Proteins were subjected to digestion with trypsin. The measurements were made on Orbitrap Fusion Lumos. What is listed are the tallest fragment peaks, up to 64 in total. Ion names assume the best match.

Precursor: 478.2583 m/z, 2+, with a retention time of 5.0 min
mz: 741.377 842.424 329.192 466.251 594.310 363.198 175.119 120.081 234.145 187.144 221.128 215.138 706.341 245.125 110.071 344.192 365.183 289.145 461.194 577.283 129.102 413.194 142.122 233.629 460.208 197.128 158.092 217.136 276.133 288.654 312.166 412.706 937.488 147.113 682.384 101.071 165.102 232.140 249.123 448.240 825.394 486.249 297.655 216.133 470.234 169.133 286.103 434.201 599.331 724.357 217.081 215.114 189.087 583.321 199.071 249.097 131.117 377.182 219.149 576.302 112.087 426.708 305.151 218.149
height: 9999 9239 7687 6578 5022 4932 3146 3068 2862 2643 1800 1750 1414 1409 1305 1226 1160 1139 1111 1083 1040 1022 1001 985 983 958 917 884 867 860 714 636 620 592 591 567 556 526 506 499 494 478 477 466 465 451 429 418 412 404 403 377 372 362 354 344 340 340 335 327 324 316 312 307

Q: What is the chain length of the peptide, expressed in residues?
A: 8 residues long.

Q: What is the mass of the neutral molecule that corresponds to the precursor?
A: First m/z − 1.00728, then × 2: 954.502 Da.

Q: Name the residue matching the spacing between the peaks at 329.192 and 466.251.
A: Peak-to-peak difference 137.059; matches histidine (H), residue mass 137.059.

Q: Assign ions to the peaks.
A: 175.119: y1+; 232.140: y2+; 329.192: y3+; 466.251: y4+; 233.629: y4++; 594.310: y5+; 297.655: y5++; 741.377: y6+; 842.424: y7+; 215.138: b2+; 158.092: y1-NH3+; 215.114: y2-NH3+; 312.166: y3-NH3+; 448.240: y4-H2O+; 577.283: y5-NH3+; 289.145: y5-NH3++; 724.357: y6-NH3+; 825.394: y7-NH3+; 412.706: y7-H2O++; 197.128: b2-H2O+; 344.192: b3-H2O+; 187.144: a2+; 221.128: internal-TF-CO; 249.123: internal-TF; 276.133: internal-FQ; 377.182: internal-TFQ; 413.194: internal-FQH; 101.071: immonium Q; 110.071: immonium H; 112.087: immonium R-NH3; 120.081: immonium F

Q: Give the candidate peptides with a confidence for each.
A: ITFQHPGR
How sure: confident, 99%